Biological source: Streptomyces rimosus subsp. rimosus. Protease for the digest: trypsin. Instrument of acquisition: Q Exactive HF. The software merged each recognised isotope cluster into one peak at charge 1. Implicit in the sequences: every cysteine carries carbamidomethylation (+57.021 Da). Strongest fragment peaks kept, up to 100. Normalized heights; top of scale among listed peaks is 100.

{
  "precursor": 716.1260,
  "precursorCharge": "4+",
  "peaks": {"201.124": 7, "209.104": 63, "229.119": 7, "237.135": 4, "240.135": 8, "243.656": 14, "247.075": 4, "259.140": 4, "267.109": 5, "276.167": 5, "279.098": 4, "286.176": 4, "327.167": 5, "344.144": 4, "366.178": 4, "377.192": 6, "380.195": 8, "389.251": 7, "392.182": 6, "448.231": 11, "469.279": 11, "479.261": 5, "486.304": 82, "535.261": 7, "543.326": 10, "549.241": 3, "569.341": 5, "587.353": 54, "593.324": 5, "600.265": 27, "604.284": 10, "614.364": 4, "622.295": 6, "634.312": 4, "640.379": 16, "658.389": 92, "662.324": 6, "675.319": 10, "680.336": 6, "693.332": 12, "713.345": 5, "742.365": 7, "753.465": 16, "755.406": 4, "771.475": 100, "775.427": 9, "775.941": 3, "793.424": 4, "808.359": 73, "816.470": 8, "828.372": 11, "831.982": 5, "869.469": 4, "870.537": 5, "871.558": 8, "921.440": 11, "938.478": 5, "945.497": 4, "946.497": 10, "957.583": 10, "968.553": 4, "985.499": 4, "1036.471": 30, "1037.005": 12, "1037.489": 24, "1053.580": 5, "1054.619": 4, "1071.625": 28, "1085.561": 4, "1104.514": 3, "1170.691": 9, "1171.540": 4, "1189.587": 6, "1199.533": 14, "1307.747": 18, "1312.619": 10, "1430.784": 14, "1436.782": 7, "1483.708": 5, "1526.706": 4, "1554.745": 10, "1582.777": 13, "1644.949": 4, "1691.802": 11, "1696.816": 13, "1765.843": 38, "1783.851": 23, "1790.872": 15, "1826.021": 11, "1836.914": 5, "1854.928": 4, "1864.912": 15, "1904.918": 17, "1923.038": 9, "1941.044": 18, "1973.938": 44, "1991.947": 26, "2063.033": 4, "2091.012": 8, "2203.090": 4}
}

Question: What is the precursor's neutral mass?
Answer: 2860.475 Da. Working: subtract the proton mass 1.00728 from the m/z, then multiply by 4.

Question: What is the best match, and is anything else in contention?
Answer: AHPAASSADIDYLLEHVNSVLATPLTR
Estimated confidence: 0.99
Alternative assignments: none

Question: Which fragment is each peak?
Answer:
201.12  internal DI-CO
209.10  b2
229.12  internal DI
237.14  internal HV
240.14  internal PAA
243.66  y4 2+
259.14  y2-NH3
267.11  internal EH
276.17  y2
279.10  internal DY
286.18  internal LAT
327.17  internal PAAS
344.14  internal DID
366.18  internal EHV
377.19  b4
380.20  internal LEH
389.25  y3
392.18  internal IDY
448.23  b5
469.28  y4-NH3
479.26  internal LEHV
486.30  y4
535.26  b6
569.34  y5-H2O
587.35  y5
600.27  b12 2+
604.28  b7-H2O
622.30  b7
640.38  y6-H2O
658.39  y6
675.32  b8-H2O
693.33  b8
753.47  y7-H2O
771.48  y7
808.36  b9
831.98  y15 2+
870.54  y8
921.44  b10
1036.47  b11
1037.01  b20-H2O 2+
1037.49  b20-NH3 2+
1071.63  y10
1170.69  y11
1171.54  a12
1199.53  b12
1307.75  y12
1312.62  b13
1436.78  y13
1554.75  b15
1644.95  y15-H2O
1691.80  b16
1790.87  b17
1826.02  y16
1904.92  b18
1923.04  y17-H2O
1941.04  y17
1973.94  b19-H2O
1991.95  b19
2063.03  a20
2091.01  b20